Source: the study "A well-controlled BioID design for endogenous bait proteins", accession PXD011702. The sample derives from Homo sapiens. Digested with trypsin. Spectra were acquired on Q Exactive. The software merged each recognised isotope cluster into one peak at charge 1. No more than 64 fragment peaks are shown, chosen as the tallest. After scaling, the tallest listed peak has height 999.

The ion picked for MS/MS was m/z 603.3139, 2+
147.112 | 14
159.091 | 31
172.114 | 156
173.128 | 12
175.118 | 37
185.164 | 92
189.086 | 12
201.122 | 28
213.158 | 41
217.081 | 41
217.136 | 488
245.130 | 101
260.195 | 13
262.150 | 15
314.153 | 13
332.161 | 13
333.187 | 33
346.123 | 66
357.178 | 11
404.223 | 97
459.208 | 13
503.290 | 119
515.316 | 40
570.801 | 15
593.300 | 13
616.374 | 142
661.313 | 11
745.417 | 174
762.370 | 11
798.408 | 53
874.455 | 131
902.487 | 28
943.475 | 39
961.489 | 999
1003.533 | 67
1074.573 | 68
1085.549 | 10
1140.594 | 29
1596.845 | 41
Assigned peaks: 175.118 is y1, 262.150 is y2, 333.187 is y3, 404.223 is y4, 503.290 is y5, 616.374 is y6, 745.417 is y7, 874.455 is y8, 961.489 is y9, 1074.573 is y10, 245.130 is b2, 332.161 is b3, 943.475 is y9-H2O, 314.153 is b3-H2O, 217.136 is a2, 173.128 is int IS-CO, 185.164 is int LV-CO, 189.086 is int SE-CO, 201.122 is int IS, 213.158 is int LV, 217.081 is int SE, 346.123 is int SEE, 459.208 is int ISEE
ID: MISEELVAASR (prob. 99%)
Modified residues: none; Molecular formula: C50H88N14O18S; Share of listed intensity explained: 84%; Bonds covered: 10 of 10; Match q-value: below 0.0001; Source protein: Leucine-rich repeat and WD repeat-containing protein 1 (LRWD1, Q9UFC0); Residues: 194-204; Precursor neutral mass: 1204.613 Da; Residues the ladder does not order: none